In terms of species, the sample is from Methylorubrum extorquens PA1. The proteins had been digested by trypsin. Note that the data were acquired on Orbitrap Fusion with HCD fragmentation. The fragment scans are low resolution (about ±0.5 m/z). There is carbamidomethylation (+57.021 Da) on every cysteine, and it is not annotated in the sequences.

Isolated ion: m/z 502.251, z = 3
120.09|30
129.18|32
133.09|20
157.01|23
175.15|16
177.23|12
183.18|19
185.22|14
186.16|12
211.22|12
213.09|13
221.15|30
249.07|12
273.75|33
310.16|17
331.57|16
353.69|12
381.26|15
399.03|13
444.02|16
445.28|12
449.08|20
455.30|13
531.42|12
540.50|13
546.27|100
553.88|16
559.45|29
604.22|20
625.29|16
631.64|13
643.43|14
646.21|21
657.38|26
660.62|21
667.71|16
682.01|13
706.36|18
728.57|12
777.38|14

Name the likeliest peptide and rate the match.
* TFVPLVAACPGCGR (0.99)

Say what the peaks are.
m/z 546.27: y5
m/z 273.75: y5++
m/z 120.09: imm F
m/z 221.15: a2
m/z 657.38: b6
m/z 449.08: y4
m/z 706.36: y6
m/z 175.15: y1
m/z 777.38: y7
m/z 353.69: y6++
m/z 728.57: b7
m/z 445.28: b4
m/z 249.07: b2

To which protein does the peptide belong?
4-hydroxy-3-methylbut-2-en-1-yl diphosphate synthase (flavodoxin) (ispG, A0A2N9AUL0), residues 320 to 333.

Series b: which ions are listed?
b2, b4, b6 and b7.

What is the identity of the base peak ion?
The peak at m/z 546.27 comes from y5, that is, the last 5 residues (PGCGR), charge 1+.

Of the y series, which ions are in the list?
y1, y4, y5, y6 and y7.